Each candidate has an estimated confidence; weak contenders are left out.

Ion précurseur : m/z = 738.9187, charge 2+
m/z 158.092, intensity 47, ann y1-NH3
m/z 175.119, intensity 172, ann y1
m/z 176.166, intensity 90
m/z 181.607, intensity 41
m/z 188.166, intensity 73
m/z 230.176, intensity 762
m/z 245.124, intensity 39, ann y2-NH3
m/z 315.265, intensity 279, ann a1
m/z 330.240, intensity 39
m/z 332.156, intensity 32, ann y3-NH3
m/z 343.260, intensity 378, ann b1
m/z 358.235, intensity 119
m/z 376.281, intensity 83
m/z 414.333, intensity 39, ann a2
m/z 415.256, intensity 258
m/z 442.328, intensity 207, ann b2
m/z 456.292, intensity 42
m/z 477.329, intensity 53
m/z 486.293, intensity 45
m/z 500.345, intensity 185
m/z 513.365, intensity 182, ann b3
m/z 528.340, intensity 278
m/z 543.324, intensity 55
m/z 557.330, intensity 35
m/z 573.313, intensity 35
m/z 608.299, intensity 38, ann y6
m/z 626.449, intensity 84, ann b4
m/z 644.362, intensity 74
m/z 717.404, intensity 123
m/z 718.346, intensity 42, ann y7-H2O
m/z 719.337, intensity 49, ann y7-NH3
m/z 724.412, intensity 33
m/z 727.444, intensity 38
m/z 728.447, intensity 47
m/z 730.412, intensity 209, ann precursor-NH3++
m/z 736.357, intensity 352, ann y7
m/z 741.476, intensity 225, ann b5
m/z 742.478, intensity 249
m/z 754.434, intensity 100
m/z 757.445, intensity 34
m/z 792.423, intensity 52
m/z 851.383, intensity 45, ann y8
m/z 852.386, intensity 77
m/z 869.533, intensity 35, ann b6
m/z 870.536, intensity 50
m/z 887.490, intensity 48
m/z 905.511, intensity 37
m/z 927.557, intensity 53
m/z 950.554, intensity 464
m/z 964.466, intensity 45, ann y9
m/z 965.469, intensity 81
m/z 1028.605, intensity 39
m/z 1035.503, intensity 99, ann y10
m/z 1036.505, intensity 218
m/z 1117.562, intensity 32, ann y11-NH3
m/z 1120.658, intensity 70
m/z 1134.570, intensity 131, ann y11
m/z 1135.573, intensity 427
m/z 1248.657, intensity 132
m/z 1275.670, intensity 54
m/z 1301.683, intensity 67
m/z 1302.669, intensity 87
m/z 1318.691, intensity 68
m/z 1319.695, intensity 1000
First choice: [TMT6plex]-IVALDQGTTSSR (confidence 0.99)
Mods: a TMT 6/10/11-plex tag on the N-terminus
Molecular formula: C59[13C]4H110N17[15N]O22
Mass error: +5.5 ppm
Explained intensity: 32%
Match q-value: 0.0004
Taxon: Escherichia coli
Termini: one end was not made by the enzyme
Stretches of unproven order: G7-S11

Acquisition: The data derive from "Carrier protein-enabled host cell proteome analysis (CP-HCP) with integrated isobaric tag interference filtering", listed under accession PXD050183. The sample under study is from Escherichia coli. Recorded for this sample: strain: DH5-alpha; material: cell lysate digest; medium: LB broth. Digestion was done with trypsin. Which instrument and fragmentation? Orbitrap Fusion and HCD.